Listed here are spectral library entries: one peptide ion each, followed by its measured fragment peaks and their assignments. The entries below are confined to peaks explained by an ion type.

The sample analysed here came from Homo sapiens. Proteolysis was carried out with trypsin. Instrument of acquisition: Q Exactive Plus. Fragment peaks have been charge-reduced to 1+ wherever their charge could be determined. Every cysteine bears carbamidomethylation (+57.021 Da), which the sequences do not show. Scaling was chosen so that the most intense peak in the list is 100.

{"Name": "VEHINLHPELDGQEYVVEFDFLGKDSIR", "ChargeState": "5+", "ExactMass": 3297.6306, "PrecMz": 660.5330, "peak_list": [[102.055,7,"E immonium"],[120.081,5,"F immonium"],[136.076,45,"Y immonium"],[201.123,7,"a2"],[229.118,7,"b2"],[675.379,12,"y6"],[788.463,5,"y7"],[797.878,6,"b14-NH3++"],[843.446,6,"b7"],[935.529,9,"y8"],[1050.551,7,"y9"],[1197.626,36,"y10"],[1297.656,16,"b11"],[1308.653,10,"y11-H2O"],[1326.667,51,"y11"],[1354.676,10,"b12"],[1425.735,98,"y12"],[1482.731,33,"b13"],[1524.803,43,"y13"],[1611.774,100,"b14"],[1687.870,18,"y14"],[1746.842,6,"a15"],[1774.837,25,"b15"],[1816.903,5,"y15"]]}
Probability correct: 0.99